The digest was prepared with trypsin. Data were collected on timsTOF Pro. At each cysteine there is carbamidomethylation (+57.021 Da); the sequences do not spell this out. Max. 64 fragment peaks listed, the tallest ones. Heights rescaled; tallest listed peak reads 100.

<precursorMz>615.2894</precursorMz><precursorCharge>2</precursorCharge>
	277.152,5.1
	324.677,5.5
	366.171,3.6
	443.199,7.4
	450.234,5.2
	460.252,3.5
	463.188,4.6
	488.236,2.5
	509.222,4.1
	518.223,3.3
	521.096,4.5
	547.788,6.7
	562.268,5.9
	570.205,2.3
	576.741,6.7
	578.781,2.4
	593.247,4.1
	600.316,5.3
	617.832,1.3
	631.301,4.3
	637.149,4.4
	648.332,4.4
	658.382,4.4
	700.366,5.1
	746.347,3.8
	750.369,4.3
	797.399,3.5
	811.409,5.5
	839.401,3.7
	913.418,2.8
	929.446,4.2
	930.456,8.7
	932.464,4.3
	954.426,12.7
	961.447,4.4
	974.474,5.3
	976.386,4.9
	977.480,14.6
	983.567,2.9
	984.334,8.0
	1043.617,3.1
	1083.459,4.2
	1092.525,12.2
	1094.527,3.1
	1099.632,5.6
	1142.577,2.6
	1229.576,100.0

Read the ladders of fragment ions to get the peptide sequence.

The precursor, m/z 615.2894 with charge state 2+, has neutral mass 1228.564 Da.

y series, reading in from the C-terminus, initial value water plus a proton (19.018):
y 750.369: +731.351 = a stretch that the mass alone does not identify
y 977.480: +227.111 = a gap, perhaps L/I + N, or Q + V
y 1092.525: +115.045 = D
Step from the last y ion to MH+: 137.05 = H

The b series is read from the N-terminus and starts from a proton (1.007):
b 366.171: +365.164 = a stretch that the mass alone does not identify
b 839.401: +473.230 = a stretch that the mass alone does not identify
b 954.426: +115.025 = D
b 1083.459: +129.033 = E
Last b ion to whole peptide (MH+, less water): 128.10 = K

From b 366.171, y 977.480 and the neutral mass: 113.07 = L/I
From b 366.171, y 750.369 and the neutral mass: 114.04 = N
From b 839.401, y 750.369 and the neutral mass: 359.19 = a stretch that the mass alone does not identify

Combined: HDLN<gap 359.19>DEK. These steps give only the mass of each gap. L stands for leucine or isoleucine, which have the same mass.

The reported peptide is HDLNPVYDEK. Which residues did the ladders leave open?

359.19: PVY, 359.185 by calculation
The whole peptide comes to 1228.572 Da, against 1228.564 measured.

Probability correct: 0.99
Identified fragments: 366.171 = b3; 463.188 = b4-NH3; 750.369 = y6; 811.409 = a7; 839.401 = b7; 954.426 = b8; 977.480 = y8; 1083.459 = b9; 1092.525 = y9; 1229.576 = parent